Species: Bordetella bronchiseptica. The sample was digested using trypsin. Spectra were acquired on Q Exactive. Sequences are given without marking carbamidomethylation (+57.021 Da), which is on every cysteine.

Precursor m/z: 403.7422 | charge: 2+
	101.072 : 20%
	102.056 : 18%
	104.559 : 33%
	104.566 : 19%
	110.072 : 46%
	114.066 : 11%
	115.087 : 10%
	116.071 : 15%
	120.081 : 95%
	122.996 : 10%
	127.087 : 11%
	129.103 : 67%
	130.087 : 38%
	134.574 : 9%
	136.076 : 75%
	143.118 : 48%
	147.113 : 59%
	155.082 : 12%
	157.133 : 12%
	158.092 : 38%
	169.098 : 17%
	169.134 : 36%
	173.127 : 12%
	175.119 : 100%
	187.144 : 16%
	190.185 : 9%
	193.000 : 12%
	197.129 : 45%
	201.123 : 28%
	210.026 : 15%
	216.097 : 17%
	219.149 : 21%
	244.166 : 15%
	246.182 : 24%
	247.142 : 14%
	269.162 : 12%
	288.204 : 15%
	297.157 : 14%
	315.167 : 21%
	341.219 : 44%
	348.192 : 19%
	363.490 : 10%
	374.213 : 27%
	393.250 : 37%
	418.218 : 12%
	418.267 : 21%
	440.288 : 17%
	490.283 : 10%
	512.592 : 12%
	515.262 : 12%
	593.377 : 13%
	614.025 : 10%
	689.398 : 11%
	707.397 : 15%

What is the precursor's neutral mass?
It comes to 805.470 Da, via (m/z − 1.00728) × 2.

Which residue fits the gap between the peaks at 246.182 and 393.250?
The step is 147.068; phenylalanine (F) has residue mass 147.068 and matches it.

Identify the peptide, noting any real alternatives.
  VNTVFVK (confidence 0.99)

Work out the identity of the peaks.
imm F: 120.081
y1-H2O: 129.103
y1: 147.113
y1-NH3: 130.087
y3: 393.250
y2: 246.182
b3: 315.167
int. TVF: 348.192
b3-H2O: 297.157
y6-H2O: 689.398

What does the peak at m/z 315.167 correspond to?
m/z 315.167 = b3; the first 3 residues (VNT), charge 1+.

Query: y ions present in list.
y1, y2 and y3.

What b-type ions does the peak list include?
b3.

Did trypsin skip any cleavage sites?
No, none.